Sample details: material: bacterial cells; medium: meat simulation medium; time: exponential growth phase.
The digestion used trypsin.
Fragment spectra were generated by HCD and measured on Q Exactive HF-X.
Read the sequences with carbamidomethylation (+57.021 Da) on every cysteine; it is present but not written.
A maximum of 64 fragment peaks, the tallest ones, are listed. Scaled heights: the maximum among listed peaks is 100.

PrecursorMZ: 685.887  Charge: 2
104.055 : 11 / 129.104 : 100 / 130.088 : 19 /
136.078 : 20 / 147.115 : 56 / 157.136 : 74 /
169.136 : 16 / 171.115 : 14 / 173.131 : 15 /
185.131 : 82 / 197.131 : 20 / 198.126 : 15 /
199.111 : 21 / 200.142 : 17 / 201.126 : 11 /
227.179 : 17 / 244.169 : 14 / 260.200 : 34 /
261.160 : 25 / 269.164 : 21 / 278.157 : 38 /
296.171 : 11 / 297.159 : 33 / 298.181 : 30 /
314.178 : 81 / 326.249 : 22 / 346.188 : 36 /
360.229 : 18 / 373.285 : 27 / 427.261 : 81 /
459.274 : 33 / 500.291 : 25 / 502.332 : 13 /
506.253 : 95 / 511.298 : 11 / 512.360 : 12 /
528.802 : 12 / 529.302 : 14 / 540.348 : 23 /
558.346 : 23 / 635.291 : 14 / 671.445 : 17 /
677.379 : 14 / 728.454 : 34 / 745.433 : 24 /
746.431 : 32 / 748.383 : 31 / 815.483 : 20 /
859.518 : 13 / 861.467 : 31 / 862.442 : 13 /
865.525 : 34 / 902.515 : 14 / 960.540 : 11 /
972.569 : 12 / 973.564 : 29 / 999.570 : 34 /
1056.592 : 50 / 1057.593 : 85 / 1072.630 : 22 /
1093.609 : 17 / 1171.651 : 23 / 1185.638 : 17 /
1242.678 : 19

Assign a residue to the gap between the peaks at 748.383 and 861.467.
Observed 113.084, residue mass 113.084, matched to leucine or isoleucine (L/I).

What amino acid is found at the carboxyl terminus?
Lysine, symbol K.

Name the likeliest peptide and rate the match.
KANPVILEPMMK - high, 90%

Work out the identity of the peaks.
{"imm M": 104.06, "y1-H2O": 129.10, "y1-NH3": 130.09, "y1": 147.12, "b2": 200.14, "y2": 278.16, "b3-NH3": 297.16, "internal VIL": 326.25, "b7-NH3^2": 360.23, "y4": 506.25, "y9^2": 529.30, "y5": 635.29, "precursor-NH3^2": 677.38, "y6": 748.38, "y7": 861.47, "b8": 865.53, "y8": 960.54, "y9": 1057.59, "y11": 1242.68}